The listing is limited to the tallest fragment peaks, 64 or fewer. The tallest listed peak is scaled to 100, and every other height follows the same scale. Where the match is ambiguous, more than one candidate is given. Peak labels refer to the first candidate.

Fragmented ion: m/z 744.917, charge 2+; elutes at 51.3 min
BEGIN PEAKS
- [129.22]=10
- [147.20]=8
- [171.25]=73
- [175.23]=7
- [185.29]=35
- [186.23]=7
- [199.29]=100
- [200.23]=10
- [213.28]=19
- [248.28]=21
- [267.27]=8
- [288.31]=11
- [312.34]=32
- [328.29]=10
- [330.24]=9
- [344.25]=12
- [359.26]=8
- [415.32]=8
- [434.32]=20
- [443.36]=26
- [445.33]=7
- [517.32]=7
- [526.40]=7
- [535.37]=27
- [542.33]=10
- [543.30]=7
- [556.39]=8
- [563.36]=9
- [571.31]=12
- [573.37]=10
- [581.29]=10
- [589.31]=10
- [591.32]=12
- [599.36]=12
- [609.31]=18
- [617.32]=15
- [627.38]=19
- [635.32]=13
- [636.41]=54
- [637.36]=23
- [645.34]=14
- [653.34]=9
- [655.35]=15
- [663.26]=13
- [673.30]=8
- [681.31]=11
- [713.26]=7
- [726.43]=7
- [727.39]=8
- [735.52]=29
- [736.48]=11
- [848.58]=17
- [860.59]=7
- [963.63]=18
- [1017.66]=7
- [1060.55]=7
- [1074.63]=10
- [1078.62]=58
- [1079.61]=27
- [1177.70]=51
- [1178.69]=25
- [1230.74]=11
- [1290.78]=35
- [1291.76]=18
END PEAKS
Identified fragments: [(129.22, "y1-H2O"), (147.20, "y1"), (171.25, "a2"), (199.29, "b2"), (248.28, "y2"), (312.34, "b3"), (434.32, "y4"), (517.32, "y5-H2O"), (526.40, "b5"), (535.37, "y5"), (589.31, "y11^2"), (636.41, "y6"), (637.36, "y6 13C"), (735.52, "y7"), (848.58, "y8"), (963.63, "y9"), (1060.55, "y10-H2O"), (1078.62, "y10"), (1079.61, "y10 13C"), (1177.70, "y11"), (1178.69, "y11 13C"), (1290.78, "y12"), (1291.76, "y12 13C")]
Suggested sequence: VVIVDDLVTTGETK - 99%
Molecular formula: C65H113N15O24; Calculated monoisotopic mass: 1487.8083 Da; Matched intensity: 59%; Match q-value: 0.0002; Neutral mass: 1487.819 Da

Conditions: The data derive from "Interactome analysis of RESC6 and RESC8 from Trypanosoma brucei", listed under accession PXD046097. The specimen is from Trypanosoma brucei. Biotin labelling (100 µM, 20 min), mitochondrial isolation, streptavidin bead pulldown, SDS-aided on-bead precipitation and trypsin digestion; nano-LC on a 65 cm CSH C18 column, Orbitrap Fusion Lumos, DDA with HCD and ion trap MS2. Recorded for this sample: strain: procyclic form 29-13; material: mitochondrial extract; extract: streptavidin pulldown of biotinylated proteins; genotype: RESC8-TurboID, RESC14 RNAi. Digestion enzyme: trypsin. Instrument: Orbitrap Fusion Lumos (fragmentation by HCD). The fragment scans are low resolution (about ±0.5 m/z).